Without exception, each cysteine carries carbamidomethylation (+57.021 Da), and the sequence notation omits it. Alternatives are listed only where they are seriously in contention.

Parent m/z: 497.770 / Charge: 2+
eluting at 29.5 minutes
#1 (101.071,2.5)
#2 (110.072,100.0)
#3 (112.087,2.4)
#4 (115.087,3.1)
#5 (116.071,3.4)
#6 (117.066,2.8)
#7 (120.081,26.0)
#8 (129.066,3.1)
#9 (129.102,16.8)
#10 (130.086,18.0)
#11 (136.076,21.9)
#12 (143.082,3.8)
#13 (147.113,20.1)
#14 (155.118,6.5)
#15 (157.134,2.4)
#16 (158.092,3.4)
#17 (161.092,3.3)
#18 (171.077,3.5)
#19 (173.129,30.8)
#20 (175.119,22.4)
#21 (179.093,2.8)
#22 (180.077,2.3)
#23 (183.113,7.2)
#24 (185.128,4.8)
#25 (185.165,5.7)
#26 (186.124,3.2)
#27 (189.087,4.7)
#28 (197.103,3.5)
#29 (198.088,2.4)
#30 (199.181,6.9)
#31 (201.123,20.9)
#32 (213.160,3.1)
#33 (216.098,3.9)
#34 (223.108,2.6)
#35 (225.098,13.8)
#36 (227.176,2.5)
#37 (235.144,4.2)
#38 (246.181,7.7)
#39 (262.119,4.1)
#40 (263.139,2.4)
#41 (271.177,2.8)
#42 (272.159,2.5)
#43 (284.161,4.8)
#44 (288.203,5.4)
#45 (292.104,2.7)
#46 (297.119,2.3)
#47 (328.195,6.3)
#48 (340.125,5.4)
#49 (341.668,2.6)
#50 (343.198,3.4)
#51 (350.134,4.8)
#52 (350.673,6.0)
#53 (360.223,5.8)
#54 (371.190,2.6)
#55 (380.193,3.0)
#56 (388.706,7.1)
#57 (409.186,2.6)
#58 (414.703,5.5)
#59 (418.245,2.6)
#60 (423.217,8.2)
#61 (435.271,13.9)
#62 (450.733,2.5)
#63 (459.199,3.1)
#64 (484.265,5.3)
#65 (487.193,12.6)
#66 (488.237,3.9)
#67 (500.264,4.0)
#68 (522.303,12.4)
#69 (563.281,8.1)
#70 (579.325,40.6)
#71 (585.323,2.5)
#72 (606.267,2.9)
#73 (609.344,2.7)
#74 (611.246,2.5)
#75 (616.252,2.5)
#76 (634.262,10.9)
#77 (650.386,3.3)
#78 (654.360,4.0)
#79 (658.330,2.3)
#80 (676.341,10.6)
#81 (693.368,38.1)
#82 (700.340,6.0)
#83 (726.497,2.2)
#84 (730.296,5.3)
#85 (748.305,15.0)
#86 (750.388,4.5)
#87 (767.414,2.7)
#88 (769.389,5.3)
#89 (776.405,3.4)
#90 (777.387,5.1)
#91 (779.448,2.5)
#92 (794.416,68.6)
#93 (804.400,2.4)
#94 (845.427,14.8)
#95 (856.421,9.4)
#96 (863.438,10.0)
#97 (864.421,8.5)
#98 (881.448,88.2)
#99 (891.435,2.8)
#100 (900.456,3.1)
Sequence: ISTNGSFIR, probability 99%
Formula: C43H71N13O14
Calculated mass: 993.5243 Da
Matched intensity: 48%
Cleavages seen: 8 of 8
Protein's organism: Homo sapiens
Peak annotations: 881.448 [y8]; 794.416 [y7]; 579.325 [y5]; 693.368 [y6]; 173.129 [a2]; 120.081 [F immonium]; 175.119 [y1]; 201.123 [b2]; 435.271 [y3]; 522.303 [y4]; 676.341 [y6-NH3]; 863.438 [y8-H2O]; 864.421 [y8-NH3]; 183.113 [b2-H2O]; 388.706 [y7-H2O^2]; 288.203 [y2]; 777.387 [y7-NH3]; 284.161 [b3-H2O]; 189.087 [internal ST]; 216.098 [internal TN]; 171.077 [internal ST-H2O]; 776.405 [y7-H2O]; 158.092 [y1-NH3]; 161.092 [internal ST-CO]; 271.177 [y2-NH3]; 418.245 [y3-NH3]; 112.087 [R-NH3 immonium]; 198.088 [internal TN-H2O]

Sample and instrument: Sample: Homo sapiens. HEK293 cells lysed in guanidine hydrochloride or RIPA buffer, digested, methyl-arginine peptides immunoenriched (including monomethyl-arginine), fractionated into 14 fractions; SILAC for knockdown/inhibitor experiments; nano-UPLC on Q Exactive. Conditions of this sample: strain: HEK293; material: cells; method: SILAC labelling; fraction: 14. MS/MS fragmentation: HCD.